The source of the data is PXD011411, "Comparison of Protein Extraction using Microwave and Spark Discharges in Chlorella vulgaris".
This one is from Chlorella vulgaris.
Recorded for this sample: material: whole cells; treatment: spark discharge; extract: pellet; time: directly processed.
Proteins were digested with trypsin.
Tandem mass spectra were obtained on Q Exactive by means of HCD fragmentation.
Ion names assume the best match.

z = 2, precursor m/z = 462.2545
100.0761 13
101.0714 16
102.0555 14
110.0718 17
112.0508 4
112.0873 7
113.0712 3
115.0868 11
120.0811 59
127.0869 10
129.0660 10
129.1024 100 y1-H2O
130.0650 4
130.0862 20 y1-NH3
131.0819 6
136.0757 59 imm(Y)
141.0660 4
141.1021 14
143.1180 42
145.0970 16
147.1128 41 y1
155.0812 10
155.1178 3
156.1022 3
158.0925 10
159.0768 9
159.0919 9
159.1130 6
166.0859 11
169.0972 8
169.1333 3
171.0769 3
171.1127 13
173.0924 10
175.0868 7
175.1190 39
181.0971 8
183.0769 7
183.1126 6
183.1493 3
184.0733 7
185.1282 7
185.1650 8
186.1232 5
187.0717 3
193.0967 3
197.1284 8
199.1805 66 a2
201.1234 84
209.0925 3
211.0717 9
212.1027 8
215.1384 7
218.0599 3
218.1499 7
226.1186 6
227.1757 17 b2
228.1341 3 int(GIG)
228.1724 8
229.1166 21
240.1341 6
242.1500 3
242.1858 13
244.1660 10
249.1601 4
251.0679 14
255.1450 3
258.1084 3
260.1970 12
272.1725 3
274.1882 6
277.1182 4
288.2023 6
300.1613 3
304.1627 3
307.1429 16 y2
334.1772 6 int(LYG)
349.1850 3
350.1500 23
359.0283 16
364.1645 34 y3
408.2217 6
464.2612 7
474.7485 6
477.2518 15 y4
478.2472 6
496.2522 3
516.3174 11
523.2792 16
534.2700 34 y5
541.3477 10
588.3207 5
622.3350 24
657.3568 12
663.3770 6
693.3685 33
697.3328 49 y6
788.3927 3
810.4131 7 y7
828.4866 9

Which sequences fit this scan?
LLYGIGC(cam)K
P(correct): 99%